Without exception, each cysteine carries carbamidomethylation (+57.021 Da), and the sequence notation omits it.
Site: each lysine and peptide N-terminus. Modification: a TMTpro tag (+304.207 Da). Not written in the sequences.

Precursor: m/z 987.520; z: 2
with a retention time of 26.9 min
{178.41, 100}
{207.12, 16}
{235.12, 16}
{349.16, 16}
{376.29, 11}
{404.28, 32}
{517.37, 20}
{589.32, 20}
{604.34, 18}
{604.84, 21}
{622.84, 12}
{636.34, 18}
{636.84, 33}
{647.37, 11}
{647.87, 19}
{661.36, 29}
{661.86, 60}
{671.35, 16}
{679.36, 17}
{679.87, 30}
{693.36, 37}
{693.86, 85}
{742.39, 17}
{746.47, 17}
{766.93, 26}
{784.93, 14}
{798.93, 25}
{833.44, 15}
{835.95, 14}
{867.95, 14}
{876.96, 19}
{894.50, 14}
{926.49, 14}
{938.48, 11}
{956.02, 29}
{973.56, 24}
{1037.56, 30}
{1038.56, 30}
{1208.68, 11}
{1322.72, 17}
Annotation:
mz,ion
349.16,internal-PHN
376.29,a1
404.28,b1
517.37,b2
589.32,y6
636.34,b9++
693.36,b10++
746.47,b4
833.44,b13-NH3++
973.56,b7-CH4SO
1037.56,b7
1038.56,b7 13C
Putative peptide: VLTQM[+15.9949]GSPHNPISSVS
Match confidence: 0.90
Formula: C78[13C]7H141N21[15N]2O28S
Explained intensity: 28%

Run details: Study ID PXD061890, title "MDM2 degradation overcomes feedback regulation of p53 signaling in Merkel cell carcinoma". Organism of origin: Homo sapiens. The enzyme used for digestion was trypsin. Note that the data were acquired on Orbitrap Fusion Lumos with HCD fragmentation.